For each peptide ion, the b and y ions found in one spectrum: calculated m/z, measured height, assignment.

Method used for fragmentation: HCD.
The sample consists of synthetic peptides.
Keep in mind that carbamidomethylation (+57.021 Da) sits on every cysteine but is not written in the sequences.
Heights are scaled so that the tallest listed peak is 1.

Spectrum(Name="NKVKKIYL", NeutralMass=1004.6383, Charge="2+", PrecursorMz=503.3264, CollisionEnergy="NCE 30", ions={132.102: (0.11, "y(1)+"), 243.145: (0.46, "b(2)+"), 295.165: (0.73, "y(2)+"), 342.214: (0.38, "b(3)+"), 437.779: (1.00, "b(7)++"), 446.305: (0.34, "y(7)++"), 536.344: (0.14, "y(4)+"), 598.404: (0.10, "b(5)+"), 664.439: (0.47, "y(5)+"), 711.488: (0.41, "b(6)+"), 763.508: (0.75, "y(6)+"), 874.551: (0.06, "b(7)+")})

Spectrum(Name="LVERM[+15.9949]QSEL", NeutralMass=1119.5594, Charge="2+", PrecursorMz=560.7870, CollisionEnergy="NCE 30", ions={132.102: (0.37, "y(1)+"), 213.160: (0.85, "b(2)+"), 261.145: (0.09, "y(2)+"), 342.202: (0.05, "b(3)+"), 348.177: (0.06, "y(3)+"), 387.202: (0.18, "b(6)++"), 430.718: (0.36, "b(7)++"), 495.240: (0.25, "b(8)++"), 498.303: (0.10, "b(4)+"), 504.245: (0.05, "y(8)++"), 645.339: (0.11, "b(5)+"), 773.397: (0.46, "b(6)+"), 779.372: (0.15, "y(6)+"), 860.429: (0.48, "b(7)+"), 908.414: (1.00, "y(7)+"), 989.472: (0.57, "b(8)+"), 1007.483: (0.25, "y(8)+")})

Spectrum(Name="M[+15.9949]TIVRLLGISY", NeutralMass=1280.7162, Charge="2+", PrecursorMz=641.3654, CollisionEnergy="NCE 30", ions={182.081: (0.43, "y(1)+"), 249.090: (0.11, "b(2)+"), 269.113: (1.00, "y(2)+"), 362.174: (0.08, "b(3)+"), 365.718: (0.04, "b(6)++"), 450.770: (0.15, "b(8)++"), 730.428: (0.06, "b(6)+"), 821.488: (0.08, "y(7)+"), 843.512: (0.19, "b(7)+"), 900.534: (0.41, "b(8)+"), 920.556: (0.17, "y(8)+"), 1013.618: (0.45, "b(9)+"), 1033.641: (0.12, "y(9)+"), 1100.650: (0.10, "b(10)+")})

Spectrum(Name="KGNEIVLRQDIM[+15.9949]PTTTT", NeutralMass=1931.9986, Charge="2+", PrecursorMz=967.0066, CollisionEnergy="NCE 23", ions={429.209: (0.04, "b(4)+"), 520.261: (1.00, "y(5)+"), 542.293: (0.09, "b(5)+"), 641.362: (0.11, "b(6)+"), 667.297: (0.21, "y(6)+"), 707.380: (0.26, "b(12)++"), 754.446: (0.12, "b(7)+"), 755.906: (0.05, "b(13)++"), 780.381: (0.18, "y(7)+"), 806.430: (0.50, "b(14)++"), 856.954: (0.61, "b(15)++"), 902.959: (0.11, "y(16)++"), 907.477: (0.95, "b(16)++"), 910.547: (0.05, "b(8)+"), 1038.605: (0.07, "b(9)+"), 1153.632: (0.23, "b(10)+"), 1179.567: (0.10, "y(10)+"), 1266.716: (0.17, "b(11)+"), 1292.651: (0.04, "y(11)+"), 1391.720: (0.06, "y(12)+"), 1413.752: (0.32, "b(12)+")})

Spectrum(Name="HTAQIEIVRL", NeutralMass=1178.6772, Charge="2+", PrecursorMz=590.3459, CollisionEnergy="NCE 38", ions={132.102: (0.01, "y(1)+"), 239.114: (0.62, "b(2)+"), 288.203: (0.08, "y(2)+"), 310.151: (0.04, "b(3)+"), 387.271: (0.11, "y(3)+"), 397.214: (0.01, "b(7)++"), 438.210: (0.07, "b(4)+"), 500.355: (0.22, "y(4)+"), 524.799: (0.24, "b(9)++"), 551.294: (0.03, "b(5)+"), 629.398: (0.28, "y(5)+"), 680.336: (0.07, "b(6)+"), 742.482: (0.24, "y(6)+"), 793.420: (0.03, "b(7)+"), 870.541: (0.25, "y(7)+"), 941.578: (1.00, "y(8)+"), 1042.625: (0.85, "y(9)+")})